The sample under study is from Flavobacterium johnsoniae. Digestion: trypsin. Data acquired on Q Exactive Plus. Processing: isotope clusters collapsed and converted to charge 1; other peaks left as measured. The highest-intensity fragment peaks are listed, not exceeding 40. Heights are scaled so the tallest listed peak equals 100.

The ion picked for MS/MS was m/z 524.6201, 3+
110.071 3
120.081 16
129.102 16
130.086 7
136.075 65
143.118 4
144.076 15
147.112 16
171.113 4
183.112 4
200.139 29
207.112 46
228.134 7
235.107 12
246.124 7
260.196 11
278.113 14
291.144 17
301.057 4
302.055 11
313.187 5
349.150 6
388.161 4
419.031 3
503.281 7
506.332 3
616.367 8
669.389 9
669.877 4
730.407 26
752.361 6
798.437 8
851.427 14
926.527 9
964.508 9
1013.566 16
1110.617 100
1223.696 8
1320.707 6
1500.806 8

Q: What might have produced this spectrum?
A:
1) AYNLPSKEYFVLK [99%]

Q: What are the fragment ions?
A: [(120.08, "imm(F)"), (129.10, "y1-H2O"), (130.09, "y1-NH3"), (136.08, "imm(Y)"), (147.11, "y1"), (200.14, "internal-NL-CO"), (207.11, "a2"), (228.13, "internal-NL"), (235.11, "b2"), (260.20, "y2"), (278.11, "internal-YN"), (313.19, "internal-PSK"), (349.15, "b3"), (506.33, "y4"), (669.39, "y5"), (752.36, "internal-PSKEYF"), (798.44, "y6"), (926.53, "y7"), (1013.57, "y8"), (1110.62, "y9"), (1223.70, "y10"), (1320.71, "y11-NH3"), (1500.81, "y12")]

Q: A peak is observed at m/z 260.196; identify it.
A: The peak at m/z 260.196 is y2: the last 2 residues (LK), charge 1+.